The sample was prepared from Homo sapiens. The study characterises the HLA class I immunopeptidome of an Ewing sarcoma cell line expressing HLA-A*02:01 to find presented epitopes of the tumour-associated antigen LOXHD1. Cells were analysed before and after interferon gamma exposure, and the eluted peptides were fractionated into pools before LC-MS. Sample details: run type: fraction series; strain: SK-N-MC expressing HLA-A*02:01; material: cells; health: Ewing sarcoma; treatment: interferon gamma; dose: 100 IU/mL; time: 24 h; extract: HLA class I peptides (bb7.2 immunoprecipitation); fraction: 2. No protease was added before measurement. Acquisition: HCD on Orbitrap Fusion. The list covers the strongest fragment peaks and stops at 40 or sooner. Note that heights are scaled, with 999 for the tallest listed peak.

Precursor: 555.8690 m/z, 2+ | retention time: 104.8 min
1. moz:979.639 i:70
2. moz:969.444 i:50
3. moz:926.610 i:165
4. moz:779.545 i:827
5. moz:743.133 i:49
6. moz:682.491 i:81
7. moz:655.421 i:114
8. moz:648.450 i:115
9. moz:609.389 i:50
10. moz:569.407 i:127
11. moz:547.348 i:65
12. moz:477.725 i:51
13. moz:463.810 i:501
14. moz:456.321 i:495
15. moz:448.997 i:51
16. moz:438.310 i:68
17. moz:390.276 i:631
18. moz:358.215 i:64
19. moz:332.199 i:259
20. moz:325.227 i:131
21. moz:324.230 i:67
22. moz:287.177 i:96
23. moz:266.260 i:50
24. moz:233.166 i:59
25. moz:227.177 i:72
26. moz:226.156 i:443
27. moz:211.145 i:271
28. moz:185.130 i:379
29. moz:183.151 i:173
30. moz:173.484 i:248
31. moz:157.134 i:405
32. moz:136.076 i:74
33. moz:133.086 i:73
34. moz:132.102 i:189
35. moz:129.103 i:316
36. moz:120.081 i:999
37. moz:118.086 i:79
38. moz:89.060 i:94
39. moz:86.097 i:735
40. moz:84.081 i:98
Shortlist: {"ALFPLLPKVL": "99%"}
Monoisotopic mass: 1109.7213 Da
Matched intensity: 84%
Bonds covered: 6 of 9
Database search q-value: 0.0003
Organism: Homo sapiens
Order not fixed by the main ion series: A1-L2, P7-V9
Explained peaks:
1. moz:979.639 i:70 assignment:b9+
2. moz:969.444 i:50 assignment:?
3. moz:926.610 i:165 assignment:y8+
4. moz:779.545 i:827 assignment:y7+
5. moz:743.133 i:49 assignment:?
6. moz:682.491 i:81 assignment:y6+
7. moz:655.421 i:114 assignment:b6+
8. moz:648.450 i:115 assignment:internal PLLPKV
9. moz:609.389 i:50 assignment:?
10. moz:569.407 i:127 assignment:y5+
11. moz:547.348 i:65 assignment:?
12. moz:477.725 i:51 assignment:?
13. moz:463.810 i:501 assignment:y8++
14. moz:456.321 i:495 assignment:y4+
15. moz:448.997 i:51 assignment:?
16. moz:438.310 i:68 assignment:y4-H2O+
17. moz:390.276 i:631 assignment:y7++
18. moz:358.215 i:64 assignment:internal LFP
19. moz:332.199 i:259 assignment:b3+
20. moz:325.227 i:131 assignment:internal PKV
21. moz:324.230 i:67 assignment:internal PLL
22. moz:287.177 i:96 assignment:?
23. moz:266.260 i:50 assignment:?
24. moz:233.166 i:59 assignment:?
25. moz:227.177 i:72 assignment:internal LL
26. moz:226.156 i:443 assignment:internal PK
27. moz:211.145 i:271 assignment:internal PL
28. moz:185.130 i:379 assignment:b2+
29. moz:183.151 i:173 assignment:internal PL-CO
30. moz:173.484 i:248 assignment:?
31. moz:157.134 i:405 assignment:a2+
32. moz:136.076 i:74 assignment:?
33. moz:133.086 i:73 assignment:?
34. moz:132.102 i:189 assignment:y1+
35. moz:129.103 i:316 assignment:?
36. moz:120.081 i:999 assignment:immonium F
37. moz:118.086 i:79 assignment:?
38. moz:89.060 i:94 assignment:?
39. moz:86.097 i:735 assignment:immonium L/I
40. moz:84.081 i:98 assignment:immonium K-NH3